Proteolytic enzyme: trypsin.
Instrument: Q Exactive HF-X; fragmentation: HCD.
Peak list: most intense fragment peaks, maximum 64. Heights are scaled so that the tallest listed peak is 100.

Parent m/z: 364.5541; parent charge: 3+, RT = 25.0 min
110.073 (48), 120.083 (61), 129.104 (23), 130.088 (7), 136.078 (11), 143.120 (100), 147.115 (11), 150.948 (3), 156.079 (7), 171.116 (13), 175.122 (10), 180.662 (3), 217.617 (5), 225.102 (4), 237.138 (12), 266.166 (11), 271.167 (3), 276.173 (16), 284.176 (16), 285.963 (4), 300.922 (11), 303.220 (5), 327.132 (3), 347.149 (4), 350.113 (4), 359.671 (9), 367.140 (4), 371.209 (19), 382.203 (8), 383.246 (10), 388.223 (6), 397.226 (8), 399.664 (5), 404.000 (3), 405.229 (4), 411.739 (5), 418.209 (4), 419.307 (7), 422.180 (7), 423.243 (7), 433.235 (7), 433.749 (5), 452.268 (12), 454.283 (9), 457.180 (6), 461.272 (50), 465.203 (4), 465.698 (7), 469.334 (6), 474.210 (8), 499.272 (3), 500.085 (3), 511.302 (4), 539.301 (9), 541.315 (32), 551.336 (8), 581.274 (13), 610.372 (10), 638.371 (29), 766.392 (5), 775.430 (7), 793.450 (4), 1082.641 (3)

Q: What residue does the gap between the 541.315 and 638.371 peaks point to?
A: The observed gap, 97.056, agrees with the residue mass of proline (P), 97.053.

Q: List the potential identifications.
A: GIVRDPAVHK, probability 99%

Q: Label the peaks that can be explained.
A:
147.115,y1
284.176,y2
383.246,y3
454.283,y4
551.336,y5
276.173,y5(2+)
411.739,y7(2+)
461.272,y8(2+)
171.116,b2
541.315,b5
638.371,b6
129.104,y1-H2O
130.088,y1-NH3
266.166,y2-H2O
452.268,y8-H2O(2+)
143.120,a2
610.372,a6
237.138,int(VH)
371.209,int(VRD)
405.229,int(PAVH)
110.073,immonium H

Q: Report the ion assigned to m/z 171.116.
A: The annotation at m/z 171.116 is b2, which stands for the first 2 residues (GI), charge 1+.

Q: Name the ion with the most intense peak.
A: Identity of m/z 143.120: a2 - the first 2 residues (GI), charge 1+, minus CO.

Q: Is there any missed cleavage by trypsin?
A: 1: after R4.